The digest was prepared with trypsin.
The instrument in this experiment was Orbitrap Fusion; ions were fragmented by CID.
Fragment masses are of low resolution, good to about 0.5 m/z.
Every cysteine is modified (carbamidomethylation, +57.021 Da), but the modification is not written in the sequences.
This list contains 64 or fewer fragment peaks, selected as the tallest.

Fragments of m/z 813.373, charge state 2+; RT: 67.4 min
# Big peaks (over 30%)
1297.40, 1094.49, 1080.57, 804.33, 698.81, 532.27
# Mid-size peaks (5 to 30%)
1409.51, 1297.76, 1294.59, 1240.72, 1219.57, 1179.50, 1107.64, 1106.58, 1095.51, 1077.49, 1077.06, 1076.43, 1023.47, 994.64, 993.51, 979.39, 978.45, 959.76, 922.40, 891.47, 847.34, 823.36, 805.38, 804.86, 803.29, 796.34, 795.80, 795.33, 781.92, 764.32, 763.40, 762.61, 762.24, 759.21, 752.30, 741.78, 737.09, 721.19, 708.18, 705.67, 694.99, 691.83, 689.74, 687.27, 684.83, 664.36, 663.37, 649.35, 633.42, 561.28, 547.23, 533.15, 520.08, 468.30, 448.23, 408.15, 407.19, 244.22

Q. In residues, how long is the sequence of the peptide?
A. A total of 13 residues.

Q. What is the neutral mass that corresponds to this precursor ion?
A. Mass (neutral) 1624.731 Da, computed as (m/z − 1.00728) × 2.

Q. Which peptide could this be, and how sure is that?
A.
  DQYLQSEETPLM[+15.9949]R 99%

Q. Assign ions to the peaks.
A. 244.22 = b2 | 407.19 = b3 | 408.15 = b3 M+1 | 532.27 = y4 | 533.15 = y4 M+1 | 633.42 = y5 | 691.83 = y11²⁺ | 762.61 = y6 | 804.33 = precursor-H2O²⁺ | 847.34 = b7-NH3 | 891.47 = y7 | 978.45 = y8 | 979.39 = y8 M+1 | 993.51 = b8 | 994.64 = b8 M+1 | 1076.43 = b9-H2O | 1094.49 = b9 | 1095.51 = b9 M+1 | 1106.58 = y9 | 1107.64 = y9 M+1 | 1219.57 = y10

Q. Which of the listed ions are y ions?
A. y4, y5, y6, y7, y8, y9, y10 and y11.

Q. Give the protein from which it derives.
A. Sec16 Sec23-binding domain-containing protein (AB1Y20_015394, A0AB34K0E0), residues 604 to 616.

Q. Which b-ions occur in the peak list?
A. b2, b3, b8 and b9.

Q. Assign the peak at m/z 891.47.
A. m/z 891.47 is y7: the last 7 residues (EETPLMR), charge 1+.